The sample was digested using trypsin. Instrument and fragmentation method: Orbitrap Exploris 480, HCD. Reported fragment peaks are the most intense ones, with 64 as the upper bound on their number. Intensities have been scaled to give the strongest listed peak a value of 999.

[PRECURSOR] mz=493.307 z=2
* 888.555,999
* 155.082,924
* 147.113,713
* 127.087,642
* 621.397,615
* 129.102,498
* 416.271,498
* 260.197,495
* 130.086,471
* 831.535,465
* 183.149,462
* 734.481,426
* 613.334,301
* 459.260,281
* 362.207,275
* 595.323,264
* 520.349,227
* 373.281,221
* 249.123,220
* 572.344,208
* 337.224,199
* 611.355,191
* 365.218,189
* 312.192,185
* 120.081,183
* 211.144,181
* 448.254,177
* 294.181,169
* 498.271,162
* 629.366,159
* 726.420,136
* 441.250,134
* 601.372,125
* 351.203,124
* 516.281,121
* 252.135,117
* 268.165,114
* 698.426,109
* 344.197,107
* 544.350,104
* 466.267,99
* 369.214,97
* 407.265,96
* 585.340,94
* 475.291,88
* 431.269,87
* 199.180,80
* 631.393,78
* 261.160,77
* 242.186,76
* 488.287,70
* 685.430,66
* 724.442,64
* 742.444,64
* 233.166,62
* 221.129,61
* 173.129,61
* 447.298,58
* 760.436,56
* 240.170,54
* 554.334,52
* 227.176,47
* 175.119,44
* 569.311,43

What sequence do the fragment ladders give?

Converting the precursor at m/z 493.307 (2+) to neutral mass gives 984.599 Da.

y ions read from the C-terminal end; the starting point is water plus a proton (19.018):
y1 147.113: +128.095 = K
y2 260.197: +113.084 = L/I
y3 373.281: +113.084 = L/I
y4 520.349: +147.068 = F
y5 621.397: +101.048 = T
y6 734.481: +113.084 = L/I
y7 831.535: +97.054 = P
y8 888.555: +57.020 = G
Interval from the last y ion to the full peptide (MH+): 97.05 = P

b ladder as read from the N-terminus, with a proton (1.007) as the base:
b2 155.082: +154.075 = perhaps G + P (order unknown)
b3 252.135: +97.053 = P
b4 365.218: +113.083 = L/I
b5 466.267: +101.049 = T
b6 613.334: +147.067 = F
b7 726.420: +113.086 = L/I
What remains between the final b ion and the whole peptide (MH+, less water)? 241.18 = perhaps K + L/I (order unknown)

Answer: the peptide is PGPLTFILK, with calculated mass 984.601 Da. The steps do not tell L from I, so the letters chosen there are not shown by the ladders.

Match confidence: 99%
Labelled peaks:
| m/z | ion |
|---|---|
| 120.081 | immonium F |
| 127.087 | a2 |
| 129.102 | y1-18 |
| 130.086 | y1-17 |
| 147.113 | y1 |
| 155.082 | b2 |
| 183.149 | int(PL-28) |
| 199.180 | int(IL-28) |
| 211.144 | int(PL) |
| 221.129 | int(TF-28) |
| 227.176 | int(IL) |
| 233.166 | int(FI-28) |
| 242.186 | y2-18 |
| 249.123 | int(TF) |
| 252.135 | b3 |
| 260.197 | y2 |
| 261.160 | int(FI) |
| 268.165 | int(GPL) |
| 294.181 | int(PLT-18) |
| 312.192 | int(PLT) |
| 337.224 | a4 |
| 344.197 | int(LTF-18) |
| 362.207 | int(LTF) |
| 365.218 | b4 |
| 369.214 | int(GPLT) |
| 373.281 | y3 |
| 407.265 | y7-18^2+ |
| 416.271 | y7^2+ |
| 448.254 | b5-18 |
| 459.260 | int(PLTF) |
| 466.267 | b5 |
| 475.291 | int(LTFI) |
| 520.349 | y4 |
| 572.344 | int(PLTFI) |
| 585.340 | a6 |
| 595.323 | b6-18 |
| 613.334 | b6 |
| 621.397 | y5 |
| 685.430 | int(PLTFIL) |
| 698.426 | a7 |
| 726.420 | b7 |
| 734.481 | y6 |
| 831.535 | y7 |
| 888.555 | y8 |